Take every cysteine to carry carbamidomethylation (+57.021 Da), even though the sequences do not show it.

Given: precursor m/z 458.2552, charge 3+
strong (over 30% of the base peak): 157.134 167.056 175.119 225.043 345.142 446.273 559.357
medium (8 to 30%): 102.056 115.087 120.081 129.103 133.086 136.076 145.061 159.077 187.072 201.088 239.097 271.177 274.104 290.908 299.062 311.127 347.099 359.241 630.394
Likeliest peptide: SGEAIVDAALSALR
Certainty: very high, 99%
Modifications: none
Molecular formula: C58H101N17O21
Error: +5.8 ppm
Matched intensity: 59%
Bond coverage: 8 of 13
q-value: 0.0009
Protein: Protein disulfide-isomerase A6 (PDIA6, A0A9L0RAL3)
Species: Equus caballus
Neutral mass: 1371.744 Da
Order taken from the database: S1-G2, I5-A8, A12-L13
Ions assigned: 102.056 -> immonium E; 145.061 -> b2; 159.077 -> int. SA; 175.119 -> y1; 187.072 -> int. GE; 201.088 -> int. EA; 271.177 -> y2-NH3; 274.104 -> b3; 345.142 -> b4; 359.241 -> y3; 446.273 -> y4; 559.357 -> y5; 630.394 -> y6

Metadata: organism=Equus caballus. Recorded for this sample: material: superficial digital flexor tendon interfascicular matrix; time: foetus (6-9 months gestation). The sample was digested using trypsin. Acquired on Q Exactive.